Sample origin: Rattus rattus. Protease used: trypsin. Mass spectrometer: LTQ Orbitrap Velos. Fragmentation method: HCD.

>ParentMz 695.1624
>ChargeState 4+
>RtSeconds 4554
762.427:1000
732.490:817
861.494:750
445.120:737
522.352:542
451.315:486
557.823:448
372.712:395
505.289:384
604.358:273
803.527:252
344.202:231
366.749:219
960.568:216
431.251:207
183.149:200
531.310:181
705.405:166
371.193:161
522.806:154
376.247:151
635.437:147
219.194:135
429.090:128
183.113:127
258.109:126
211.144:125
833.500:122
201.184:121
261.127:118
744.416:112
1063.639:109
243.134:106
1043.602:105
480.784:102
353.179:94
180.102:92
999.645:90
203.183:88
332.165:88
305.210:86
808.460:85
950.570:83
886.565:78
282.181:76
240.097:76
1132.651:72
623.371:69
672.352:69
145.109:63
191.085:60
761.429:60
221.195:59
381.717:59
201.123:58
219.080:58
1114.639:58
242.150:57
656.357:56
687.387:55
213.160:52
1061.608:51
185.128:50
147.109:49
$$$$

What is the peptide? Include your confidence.
* [+304.2054]-AEVTGVVTALEQLVLM[+15.9949]APLAK[+304.2054]: firm, 99%

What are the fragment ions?
ion	m/z
b5	762.427
y4	732.490
b6	861.494
y2	522.352
y1	451.315
b2	505.289
b3	604.358
y5	803.527
y4^2+	366.749
b7	960.568
internal PL-CO	183.149
b4	705.405
internal LEQ	371.193
b1	376.247
y3	635.437
internal VT-H2O	183.113
internal EQ	258.109
internal PL	211.144
a6	833.500
internal LM[+15.9949]	261.127
b5-H2O	744.416
y7	1063.639
internal LE	243.134
b8-H2O	1043.602
internal LEQ-H2O	353.179
y7-CH4SO	999.645
internal LM[+15.9949]A	332.165
cleaved tag	305.210
y6	950.570
y6-CH4SO	886.565
internal APL	282.181
internal EQ-H2O	240.097
b9	1132.651
internal M[+15.9949]A-CO	191.085
internal VT	201.123
internal M[+15.9949]A	219.080
b9-H2O	1114.639
internal QL	242.150
b4-H2O	687.387
internal LV	213.160
b8	1061.608
internal AL	185.128

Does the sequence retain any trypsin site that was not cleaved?
The peptide contains none.

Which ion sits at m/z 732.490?
The ion y4 accounts for m/z 732.490: the last 4 residues (PLAK), charge 1+.

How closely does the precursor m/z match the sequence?
Theory gives m/z 695.1631; the error is then -1.0 ppm.